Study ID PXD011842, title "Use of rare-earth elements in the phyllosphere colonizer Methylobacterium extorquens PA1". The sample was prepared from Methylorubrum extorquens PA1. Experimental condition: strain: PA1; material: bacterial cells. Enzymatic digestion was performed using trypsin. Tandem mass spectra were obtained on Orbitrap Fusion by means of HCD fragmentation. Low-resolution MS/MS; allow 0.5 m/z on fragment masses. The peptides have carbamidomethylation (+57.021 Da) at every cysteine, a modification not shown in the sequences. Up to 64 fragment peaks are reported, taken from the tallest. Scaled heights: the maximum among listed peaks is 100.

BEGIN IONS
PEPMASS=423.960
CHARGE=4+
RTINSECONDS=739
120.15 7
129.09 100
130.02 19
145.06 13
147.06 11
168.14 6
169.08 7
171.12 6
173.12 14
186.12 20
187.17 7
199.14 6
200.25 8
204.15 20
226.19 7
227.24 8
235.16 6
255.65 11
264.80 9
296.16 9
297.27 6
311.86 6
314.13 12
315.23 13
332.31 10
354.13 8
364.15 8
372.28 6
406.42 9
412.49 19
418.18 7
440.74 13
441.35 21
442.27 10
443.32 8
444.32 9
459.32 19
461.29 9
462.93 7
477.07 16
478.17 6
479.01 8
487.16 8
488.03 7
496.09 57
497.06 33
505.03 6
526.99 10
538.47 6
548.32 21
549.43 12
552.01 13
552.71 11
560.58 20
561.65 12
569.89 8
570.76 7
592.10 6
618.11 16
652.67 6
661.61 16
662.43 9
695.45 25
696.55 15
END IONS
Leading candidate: DGAKSPEQGKFSEQGK [almost certain, 99%]
Modifications: none | Formula: C71H113N21O27 | Explained intensity: 50% | Cleavages seen: 11 of 15 | Source protein: Translation initiation factor 2 (TK0001_5588, A0A2N9AXV3) | Protein positions: 10-25 | Taxon: Methylorubrum extorquens | Residues whose order the peaks leave open: D1-G2, A3-K4, P6-E7, G9-K10
Ion assignments: 147.06 is y1; 204.15 is y2; 332.31 is y3; 461.29 is y4; 548.32 is y5; 695.45 is y6; 440.74 is y8^2+; 505.03 is y9^2+; 618.11 is y11^2+; 661.61 is y12^2+; 173.12 is b2; 372.28 is b4; 459.32 is b5; 129.09 is y1-H2O; 315.23 is y3-NH3; 496.09 is y9-H2O^2+; 226.19 is b3-H2O; 354.13 is b4-H2O; 145.06 is a2; 412.49 is y7^2+ or y11^3+; 120.15 is imm F; 696.55 is y6 13C